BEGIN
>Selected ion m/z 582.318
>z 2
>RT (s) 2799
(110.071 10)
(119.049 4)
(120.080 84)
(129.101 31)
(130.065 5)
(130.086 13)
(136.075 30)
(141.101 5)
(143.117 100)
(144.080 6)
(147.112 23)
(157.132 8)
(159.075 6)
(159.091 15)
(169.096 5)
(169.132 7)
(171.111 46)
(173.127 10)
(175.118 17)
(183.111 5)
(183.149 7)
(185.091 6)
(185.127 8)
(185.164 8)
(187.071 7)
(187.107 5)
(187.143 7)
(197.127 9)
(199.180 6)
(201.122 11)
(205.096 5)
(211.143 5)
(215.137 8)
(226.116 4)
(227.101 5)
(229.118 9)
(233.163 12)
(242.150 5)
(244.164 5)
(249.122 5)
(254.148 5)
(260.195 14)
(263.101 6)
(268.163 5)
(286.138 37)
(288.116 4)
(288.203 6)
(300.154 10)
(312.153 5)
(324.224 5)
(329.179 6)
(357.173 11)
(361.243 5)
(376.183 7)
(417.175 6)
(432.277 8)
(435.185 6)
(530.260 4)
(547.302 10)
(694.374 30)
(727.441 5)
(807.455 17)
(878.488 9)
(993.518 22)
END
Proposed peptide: GLDALFDATIK
ID confidence: likely
Not ruled out: GLDALFDATLK, long shot
Precursor neutral mass: 1162.621 Da
Interpreted peaks for the leading candidate: 147.112 y1, 260.195 y2, 361.243 y3, 432.277 y4, 547.302 y5, 694.374 y6, 807.455 y7, 878.488 y8, 993.518 y9, 171.111 b2, 286.138 b3, 357.173 b4, 129.101 y1-H2O, 130.086 y1-NH3, 143.117 a2, 329.179 a4, 157.132 internal AL-CO, 159.075 internal DA-CO, 185.127 internal AL, 187.071 internal DA, 187.143 internal TI-CO, 197.127 internal TI-H2O, 201.122 internal LD-CO, 215.137 internal TI, 229.118 internal LD, 263.101 internal FD, 288.116 internal DAT, 300.154 internal LDA, 376.183 internal LFD, 435.185 internal FDAT, 120.080 immonium F

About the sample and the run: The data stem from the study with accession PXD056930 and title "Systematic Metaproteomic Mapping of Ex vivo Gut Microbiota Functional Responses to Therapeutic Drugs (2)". Sample conditions: organism: human gut metagenome; material: feces (ex vivo cultured gut microbiota). Protein digestion was performed with trypsin. Measured on Orbitrap Exploris 480 (HCD).